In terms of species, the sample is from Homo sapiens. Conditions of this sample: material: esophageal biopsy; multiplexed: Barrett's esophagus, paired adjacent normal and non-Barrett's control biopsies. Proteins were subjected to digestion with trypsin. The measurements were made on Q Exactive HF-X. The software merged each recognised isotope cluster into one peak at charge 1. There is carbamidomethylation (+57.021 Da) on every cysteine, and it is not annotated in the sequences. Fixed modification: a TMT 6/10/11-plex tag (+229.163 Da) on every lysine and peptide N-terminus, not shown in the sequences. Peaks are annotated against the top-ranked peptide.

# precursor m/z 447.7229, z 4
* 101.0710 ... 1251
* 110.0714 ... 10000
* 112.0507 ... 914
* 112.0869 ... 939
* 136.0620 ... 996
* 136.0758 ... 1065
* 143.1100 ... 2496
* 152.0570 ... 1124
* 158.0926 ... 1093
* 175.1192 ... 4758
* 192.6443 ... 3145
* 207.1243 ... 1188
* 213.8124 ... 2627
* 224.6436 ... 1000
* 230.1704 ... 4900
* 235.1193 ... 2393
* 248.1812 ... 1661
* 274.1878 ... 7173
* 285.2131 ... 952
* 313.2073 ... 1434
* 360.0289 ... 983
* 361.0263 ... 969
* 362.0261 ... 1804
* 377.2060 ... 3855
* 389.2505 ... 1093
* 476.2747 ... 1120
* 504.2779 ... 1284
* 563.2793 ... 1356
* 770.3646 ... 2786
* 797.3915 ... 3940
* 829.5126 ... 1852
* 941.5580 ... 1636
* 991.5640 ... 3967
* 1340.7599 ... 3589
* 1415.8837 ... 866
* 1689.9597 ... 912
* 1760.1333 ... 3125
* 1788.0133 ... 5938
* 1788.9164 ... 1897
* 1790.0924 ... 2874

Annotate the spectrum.
175.1192 y1 | 274.1878 y2 | 563.2793 y5 | 797.3915 y7 | 377.2060 b1 | 476.2747 b2 | 158.0926 y1-NH3 | 101.0710 imm Q | 110.0714 imm H | 112.0869 imm R-NH3 | 136.0758 imm Y | 230.1704 whole tag

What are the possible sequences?
M[+15.9949]VQSYHPHSSDVR (prob. 0.99)

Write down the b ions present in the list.
b1 and b2.

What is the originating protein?
WD repeat-containing protein 47 (WDR47, O94967), residues 834 to 846.

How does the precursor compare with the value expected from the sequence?
The calculated m/z comes out at 447.7229, for an error of +0.1 ppm.

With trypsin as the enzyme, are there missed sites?
Missed sites: 0.